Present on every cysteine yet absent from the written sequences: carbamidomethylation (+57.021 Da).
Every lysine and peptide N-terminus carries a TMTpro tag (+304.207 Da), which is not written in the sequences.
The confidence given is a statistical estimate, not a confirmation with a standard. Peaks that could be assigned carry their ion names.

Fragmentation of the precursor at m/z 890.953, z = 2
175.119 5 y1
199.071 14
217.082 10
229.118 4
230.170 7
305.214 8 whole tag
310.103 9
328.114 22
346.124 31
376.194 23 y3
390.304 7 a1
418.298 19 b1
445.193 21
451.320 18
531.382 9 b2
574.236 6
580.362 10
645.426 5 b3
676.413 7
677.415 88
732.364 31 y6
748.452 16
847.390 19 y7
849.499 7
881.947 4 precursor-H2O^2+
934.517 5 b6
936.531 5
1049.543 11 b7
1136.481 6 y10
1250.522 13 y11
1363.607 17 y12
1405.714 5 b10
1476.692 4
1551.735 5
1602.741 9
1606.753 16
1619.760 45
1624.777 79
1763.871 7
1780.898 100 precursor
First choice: LINSSDDLQDNSR, probability 0.99
Mods: only the fixed ones; Intensity explained: 40%; Cleavages seen: 7 of 12; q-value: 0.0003; Precursor neutral mass: 1779.891 Da

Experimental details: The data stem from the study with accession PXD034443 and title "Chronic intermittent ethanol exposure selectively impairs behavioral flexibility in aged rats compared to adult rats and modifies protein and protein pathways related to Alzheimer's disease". Species sampled: Rattus norvegicus. Sample conditions: material: hippocampus; time: young adult (8 weeks old at start); tmt mix: ethanol gavage and water gavage rats; fraction: 18. Protein cleavage by trypsin. The mass spectrometer was Q Exactive HF.